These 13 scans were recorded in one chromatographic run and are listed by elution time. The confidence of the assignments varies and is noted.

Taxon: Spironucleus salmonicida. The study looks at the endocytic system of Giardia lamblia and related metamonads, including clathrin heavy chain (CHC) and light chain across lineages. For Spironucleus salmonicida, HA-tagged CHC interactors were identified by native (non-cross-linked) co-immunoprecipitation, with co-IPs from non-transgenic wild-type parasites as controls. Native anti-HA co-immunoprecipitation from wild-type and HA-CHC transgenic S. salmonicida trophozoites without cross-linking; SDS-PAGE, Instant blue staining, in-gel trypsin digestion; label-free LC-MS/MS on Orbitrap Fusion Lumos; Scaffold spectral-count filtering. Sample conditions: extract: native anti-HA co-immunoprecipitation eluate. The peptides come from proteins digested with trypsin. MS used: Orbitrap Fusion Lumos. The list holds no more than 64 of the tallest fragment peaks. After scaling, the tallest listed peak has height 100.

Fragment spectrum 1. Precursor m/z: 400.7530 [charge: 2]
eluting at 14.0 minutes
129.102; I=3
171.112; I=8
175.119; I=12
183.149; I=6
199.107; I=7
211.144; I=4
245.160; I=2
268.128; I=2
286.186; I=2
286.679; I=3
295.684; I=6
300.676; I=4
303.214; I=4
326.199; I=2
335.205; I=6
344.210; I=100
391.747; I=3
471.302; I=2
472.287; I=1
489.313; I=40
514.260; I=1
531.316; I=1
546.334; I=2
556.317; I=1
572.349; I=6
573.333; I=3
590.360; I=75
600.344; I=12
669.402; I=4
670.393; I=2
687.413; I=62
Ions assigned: {"344.210": "y6 2+", "590.360": "y5", "687.413": "y6", "489.313": "y4", "175.119": "y1", "171.112": "PT-CO internal", "199.107": "PT internal", "335.205": "y6-H2O 2+", "572.349": "y5-H2O", "295.684": "y5 2+", "183.149": "a2", "669.402": "y6-H2O", "211.144": "b2", "303.214": "y2", "286.679": "y5-H2O 2+", "573.333": "y5-NH3", "391.747": "precursor-H2O 2+", "286.186": "y2-NH3", "670.393": "y6-NH3", "245.160": "y4 2+", "471.302": "y4-H2O", "472.287": "y4-NH3"}
Leading candidate: IPTSVKR
Estimated confidence: high
Calculated monoisotopic mass: 799.4916 Da | Cleavages seen: 5 of 6 | Observed mass: 799.491 Da

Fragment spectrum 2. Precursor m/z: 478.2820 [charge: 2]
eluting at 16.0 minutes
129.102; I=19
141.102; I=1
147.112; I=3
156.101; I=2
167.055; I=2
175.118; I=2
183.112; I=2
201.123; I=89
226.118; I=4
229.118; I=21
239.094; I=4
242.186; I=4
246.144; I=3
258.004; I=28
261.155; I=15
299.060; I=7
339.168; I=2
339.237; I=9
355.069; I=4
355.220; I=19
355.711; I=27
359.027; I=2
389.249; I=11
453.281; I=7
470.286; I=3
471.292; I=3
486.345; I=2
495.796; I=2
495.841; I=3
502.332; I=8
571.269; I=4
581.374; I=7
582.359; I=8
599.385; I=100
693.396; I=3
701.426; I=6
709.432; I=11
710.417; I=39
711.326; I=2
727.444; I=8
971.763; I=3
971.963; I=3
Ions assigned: {"599.385": "y5", "201.123": "a2", "710.417": "y6-NH3", "355.711": "y6-NH3 2+", "229.118": "b2", "129.102": "y1-H2O", "261.155": "y2", "389.249": "y3", "339.237": "PLK internal", "727.444": "y6", "582.359": "y5-NH3", "502.332": "y4", "453.281": "PLKN internal", "242.186": "LK internal", "226.118": "QP internal", "147.112": "y1", "339.168": "b3-H2O"}
Leading candidate: DIQPLKNK
Estimated confidence: very high
Calculated monoisotopic mass: 954.5498 Da | Cleavages seen: 6 of 7 | Observed mass: 954.549 Da

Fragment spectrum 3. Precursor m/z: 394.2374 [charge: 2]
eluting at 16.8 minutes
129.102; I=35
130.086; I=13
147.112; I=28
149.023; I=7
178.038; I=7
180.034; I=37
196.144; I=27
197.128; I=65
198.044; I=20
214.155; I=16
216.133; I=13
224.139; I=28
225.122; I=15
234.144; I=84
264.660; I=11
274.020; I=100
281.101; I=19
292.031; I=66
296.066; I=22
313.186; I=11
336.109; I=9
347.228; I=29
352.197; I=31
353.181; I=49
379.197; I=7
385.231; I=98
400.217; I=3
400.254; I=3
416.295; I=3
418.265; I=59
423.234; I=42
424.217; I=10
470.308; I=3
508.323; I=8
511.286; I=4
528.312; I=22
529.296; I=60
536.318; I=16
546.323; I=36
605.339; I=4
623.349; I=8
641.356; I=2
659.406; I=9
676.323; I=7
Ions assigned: {"385.231": "precursor-H2O 2+", "234.144": "y2", "529.296": "y5-NH3", "418.265": "y4", "353.181": "b3-NH3", "423.234": "b4-H2O", "546.323": "y5", "129.102": "y1-H2O", "352.197": "b3-H2O", "347.228": "y3", "147.112": "y1", "224.139": "b2-H2O", "528.312": "y5-H2O", "536.318": "b5-H2O", "214.155": "a2", "225.122": "b2-NH3", "130.086": "y1-NH3", "216.133": "y2-H2O", "313.186": "LQA internal", "264.660": "y5-H2O 2+", "424.217": "b4-NH3", "659.406": "y6", "623.349": "b6-H2O", "400.254": "y4-H2O", "400.217": "QALS internal", "641.356": "b6"}
Leading candidate: QLQALSK
Estimated confidence: high
Calculated monoisotopic mass: 786.4600 Da | Cleavages seen: 6 of 6 | Observed mass: 786.460 Da

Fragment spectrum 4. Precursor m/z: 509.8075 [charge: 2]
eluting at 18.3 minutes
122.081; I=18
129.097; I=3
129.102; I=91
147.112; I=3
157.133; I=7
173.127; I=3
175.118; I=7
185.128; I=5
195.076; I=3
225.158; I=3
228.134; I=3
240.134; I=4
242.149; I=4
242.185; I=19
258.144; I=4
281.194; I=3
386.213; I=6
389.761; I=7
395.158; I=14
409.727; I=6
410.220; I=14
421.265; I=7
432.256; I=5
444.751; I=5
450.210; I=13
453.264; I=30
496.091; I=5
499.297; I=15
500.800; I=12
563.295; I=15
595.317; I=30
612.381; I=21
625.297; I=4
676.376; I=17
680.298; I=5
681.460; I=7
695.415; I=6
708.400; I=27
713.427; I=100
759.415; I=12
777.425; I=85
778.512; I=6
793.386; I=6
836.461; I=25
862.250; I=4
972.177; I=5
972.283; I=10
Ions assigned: {"713.427": "y6-CH4SO", "777.425": "y6", "453.264": "y7 2+", "612.381": "y5-CH4SO", "242.185": "b2", "676.376": "y5", "563.295": "y4", "499.297": "y4-CH4SO", "450.210": "y3", "500.800": "precursor-H2O 2+", "759.415": "y6-H2O", "421.265": "y7-CH4SO 2+", "175.118": "y1", "386.213": "y3-CH4SO", "444.751": "y7-NH3 2+", "225.158": "b2-NH3"}
Leading candidate: IKTLIQM(ox)R
Estimated confidence: very high
Calculated monoisotopic mass: 1017.6005 Da | Cleavages seen: 6 of 7 | Observed mass: 1017.600 Da
Looks chimeric with: ALQIYKER, 2+, precursor 510.80. Ions: b2 185.128, y3 432.256, y4 595.317, y5 708.400, y6 836.461

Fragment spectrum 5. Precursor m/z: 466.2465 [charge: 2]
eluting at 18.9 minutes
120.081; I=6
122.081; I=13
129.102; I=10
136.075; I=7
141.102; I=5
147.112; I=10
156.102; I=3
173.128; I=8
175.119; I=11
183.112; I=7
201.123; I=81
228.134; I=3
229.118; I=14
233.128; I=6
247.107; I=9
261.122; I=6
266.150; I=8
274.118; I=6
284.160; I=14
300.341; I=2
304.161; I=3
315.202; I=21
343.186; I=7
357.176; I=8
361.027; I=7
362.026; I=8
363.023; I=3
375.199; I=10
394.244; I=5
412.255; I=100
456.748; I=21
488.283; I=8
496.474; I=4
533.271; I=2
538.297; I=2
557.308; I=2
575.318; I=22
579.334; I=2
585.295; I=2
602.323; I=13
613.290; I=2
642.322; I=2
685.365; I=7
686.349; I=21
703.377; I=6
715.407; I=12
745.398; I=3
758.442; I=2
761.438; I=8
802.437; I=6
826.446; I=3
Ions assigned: {"412.255": "y4", "201.123": "a2", "575.318": "y5", "686.349": "y6-NH3", "315.202": "y3", "229.118": "b2", "129.102": "y1-H2O", "147.112": "y1", "357.176": "b3", "266.150": "PPA internal", "136.075": "immonium Y", "703.377": "y6", "233.128": "YP-CO internal", "261.122": "YP internal", "394.244": "y4-H2O"}
Leading candidate: DLQYPPAK
Estimated confidence: high
Calculated monoisotopic mass: 930.4811 Da | Cleavages seen: 5 of 7 | Observed mass: 930.478 Da

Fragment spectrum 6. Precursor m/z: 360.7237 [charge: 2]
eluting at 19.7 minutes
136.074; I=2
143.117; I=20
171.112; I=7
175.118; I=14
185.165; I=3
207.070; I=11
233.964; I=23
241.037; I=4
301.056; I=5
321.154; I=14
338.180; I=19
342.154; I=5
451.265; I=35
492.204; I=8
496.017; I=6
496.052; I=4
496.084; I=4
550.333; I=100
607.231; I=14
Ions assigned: none made
Leading candidate: unassigned
Observed mass: 719.433 Da

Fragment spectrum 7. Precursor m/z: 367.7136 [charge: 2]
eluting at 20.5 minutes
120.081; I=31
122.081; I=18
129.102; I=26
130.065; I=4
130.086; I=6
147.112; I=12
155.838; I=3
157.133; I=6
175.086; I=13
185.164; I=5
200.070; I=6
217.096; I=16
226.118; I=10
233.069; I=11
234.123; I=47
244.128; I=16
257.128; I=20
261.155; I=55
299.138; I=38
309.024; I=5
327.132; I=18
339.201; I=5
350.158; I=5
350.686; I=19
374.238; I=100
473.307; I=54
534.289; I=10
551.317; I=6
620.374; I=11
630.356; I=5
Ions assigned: none made
Leading candidate: no reliable match
Observed mass: 733.413 Da

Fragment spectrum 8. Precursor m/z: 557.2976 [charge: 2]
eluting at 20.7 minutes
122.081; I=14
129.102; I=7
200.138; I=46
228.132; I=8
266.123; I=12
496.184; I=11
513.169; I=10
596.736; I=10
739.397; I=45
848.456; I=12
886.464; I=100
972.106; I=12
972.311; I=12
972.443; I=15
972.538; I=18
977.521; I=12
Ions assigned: none made
Leading candidate: not identified
Observed mass: 1112.581 Da

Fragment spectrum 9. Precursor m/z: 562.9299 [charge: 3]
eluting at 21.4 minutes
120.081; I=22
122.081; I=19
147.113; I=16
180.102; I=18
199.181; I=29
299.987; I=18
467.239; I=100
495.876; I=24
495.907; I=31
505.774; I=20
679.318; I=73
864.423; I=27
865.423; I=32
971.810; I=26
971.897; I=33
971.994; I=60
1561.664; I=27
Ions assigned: {"467.239": "b3", "679.318": "b5", "120.081": "immonium F", "147.113": "y1"}
Leading candidate: RFYPDQEEFQEAK
Estimated confidence: moderate
Observed mass: 1685.768 Da

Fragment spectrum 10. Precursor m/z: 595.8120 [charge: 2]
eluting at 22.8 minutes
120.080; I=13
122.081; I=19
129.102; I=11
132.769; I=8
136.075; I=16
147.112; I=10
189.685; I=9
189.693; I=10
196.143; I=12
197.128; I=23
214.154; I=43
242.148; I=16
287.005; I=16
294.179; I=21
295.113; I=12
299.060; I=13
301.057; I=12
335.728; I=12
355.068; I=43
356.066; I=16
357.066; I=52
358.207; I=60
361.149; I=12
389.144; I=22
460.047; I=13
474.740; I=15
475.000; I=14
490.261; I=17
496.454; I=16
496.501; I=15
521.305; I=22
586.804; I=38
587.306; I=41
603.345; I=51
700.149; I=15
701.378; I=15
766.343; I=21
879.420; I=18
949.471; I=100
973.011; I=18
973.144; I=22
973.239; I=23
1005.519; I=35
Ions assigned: {"949.471": "y8", "214.154": "a2", "587.306": "precursor-H2O 2+ isotope", "586.804": "precursor-H2O 2+", "521.305": "y4", "294.179": "y2", "766.343": "b7-H2O", "879.420": "b8-H2O", "242.148": "b2", "120.080": "immonium F", "129.102": "y1-H2O", "147.112": "y1"}
Leading candidate: QIANNENLFK
Estimated confidence: moderate
Observed mass: 1189.609 Da

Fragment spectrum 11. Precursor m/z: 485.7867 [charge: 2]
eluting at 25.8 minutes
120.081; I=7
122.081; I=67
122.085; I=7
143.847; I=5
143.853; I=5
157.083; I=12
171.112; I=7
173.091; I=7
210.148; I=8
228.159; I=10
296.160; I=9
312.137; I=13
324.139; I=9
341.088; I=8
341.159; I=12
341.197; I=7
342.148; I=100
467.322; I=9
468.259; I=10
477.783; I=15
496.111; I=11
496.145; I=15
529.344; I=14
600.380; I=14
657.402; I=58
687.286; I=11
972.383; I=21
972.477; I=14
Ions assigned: {"657.402": "y6", "529.344": "y4", "600.380": "y5", "296.160": "b3-H2O", "173.091": "a2"}
Leading candidate: EALGALQLR
Estimated confidence: high
Calculated monoisotopic mass: 969.5607 Da | Cleavages seen: 3 of 8 | Observed mass: 969.559 Da

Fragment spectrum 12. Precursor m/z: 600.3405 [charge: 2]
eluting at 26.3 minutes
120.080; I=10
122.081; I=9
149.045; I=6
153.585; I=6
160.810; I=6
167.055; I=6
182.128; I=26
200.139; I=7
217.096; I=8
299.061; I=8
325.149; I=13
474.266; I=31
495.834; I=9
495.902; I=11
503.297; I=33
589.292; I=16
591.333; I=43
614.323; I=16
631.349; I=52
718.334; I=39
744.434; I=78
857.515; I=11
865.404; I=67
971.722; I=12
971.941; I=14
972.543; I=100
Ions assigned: {"972.543": "y8", "744.434": "y6", "631.349": "y5", "591.333": "precursor-H2O 2+", "503.297": "y4", "614.323": "y5-NH3", "325.149": "b3-H2O", "857.515": "y7", "200.139": "a2"}
Leading candidate: QVDLLQNTIR
Estimated confidence: very high
Calculated monoisotopic mass: 1198.6670 Da | Cleavages seen: 5 of 9 | Observed mass: 1198.666 Da
Looks chimeric with: FSVFEDTPTR, 2+, precursor 599.79. Ions: y4 474.266, y5 589.292, y6 718.334, y7 865.404

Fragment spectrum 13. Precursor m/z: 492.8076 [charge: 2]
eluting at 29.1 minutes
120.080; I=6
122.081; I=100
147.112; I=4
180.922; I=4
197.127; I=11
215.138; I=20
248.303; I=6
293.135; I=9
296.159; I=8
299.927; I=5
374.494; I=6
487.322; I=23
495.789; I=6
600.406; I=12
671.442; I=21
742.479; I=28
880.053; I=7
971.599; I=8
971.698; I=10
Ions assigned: {"742.479": "y7", "487.322": "y4", "671.442": "y6", "215.138": "a2", "600.406": "y5", "296.159": "b3-H2O", "147.112": "y1"}
Leading candidate: ELAAINLIK
Estimated confidence: very high
Calculated monoisotopic mass: 983.6015 Da | Cleavages seen: 5 of 8 | Observed mass: 983.601 Da